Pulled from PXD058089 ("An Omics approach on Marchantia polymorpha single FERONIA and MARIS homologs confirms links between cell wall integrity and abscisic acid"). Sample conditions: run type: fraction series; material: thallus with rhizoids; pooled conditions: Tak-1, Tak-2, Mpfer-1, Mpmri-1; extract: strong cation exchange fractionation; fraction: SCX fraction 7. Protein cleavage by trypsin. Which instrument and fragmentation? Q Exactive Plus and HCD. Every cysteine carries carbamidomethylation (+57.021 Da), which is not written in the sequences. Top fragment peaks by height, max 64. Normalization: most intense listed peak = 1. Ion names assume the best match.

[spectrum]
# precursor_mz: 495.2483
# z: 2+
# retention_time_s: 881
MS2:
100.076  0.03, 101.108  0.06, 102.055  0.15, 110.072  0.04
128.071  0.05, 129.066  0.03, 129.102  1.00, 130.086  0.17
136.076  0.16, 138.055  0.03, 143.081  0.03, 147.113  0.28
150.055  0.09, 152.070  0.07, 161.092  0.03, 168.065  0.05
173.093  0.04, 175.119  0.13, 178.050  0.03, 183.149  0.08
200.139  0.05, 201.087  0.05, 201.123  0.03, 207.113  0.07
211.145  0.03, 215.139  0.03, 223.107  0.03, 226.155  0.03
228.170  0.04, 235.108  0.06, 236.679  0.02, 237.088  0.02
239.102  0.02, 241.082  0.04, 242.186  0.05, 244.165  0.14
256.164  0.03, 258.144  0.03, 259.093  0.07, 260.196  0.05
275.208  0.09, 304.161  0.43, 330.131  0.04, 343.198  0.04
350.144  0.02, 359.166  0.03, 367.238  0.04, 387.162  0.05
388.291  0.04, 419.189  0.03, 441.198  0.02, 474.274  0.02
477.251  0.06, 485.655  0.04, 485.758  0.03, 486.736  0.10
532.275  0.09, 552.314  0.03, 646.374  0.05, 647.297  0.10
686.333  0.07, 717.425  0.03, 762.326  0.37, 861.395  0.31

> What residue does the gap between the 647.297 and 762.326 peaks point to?
gap=115.029; residue=aspartate (D); residue mass=115.027

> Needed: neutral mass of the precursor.
988.482 Da [(m/z − 1.00728) × 2].

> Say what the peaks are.
101.108 a1 | 102.055 imm(E) | 175.119 y1 | 211.145 b2-NH3 | 228.170 b2 | 304.161 y2 | 330.131 internal-VDD | 343.198 b3 | 419.189 y3 | 441.198 b4-NH3 | 486.736 precursor-NH3^2 | 532.275 y4 | 647.297 y5 | 686.333 b6 | 762.326 y6 | 861.395 y7

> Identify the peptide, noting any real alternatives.
KVDDLDER
Certainty: 99%

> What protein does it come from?
Uncharacterized protein (AXG93_2997s1000, A0A176VSX1), residues 1171 to 1178 (not unique: other genes encoding it, 5).

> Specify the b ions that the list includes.
b2, b3 and b6.

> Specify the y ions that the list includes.
y1, y2, y3, y4, y5, y6 and y7.

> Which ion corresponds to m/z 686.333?
m/z 686.333 corresponds to b6, i.e. the first 6 residues (KVDDLD), charge 1+.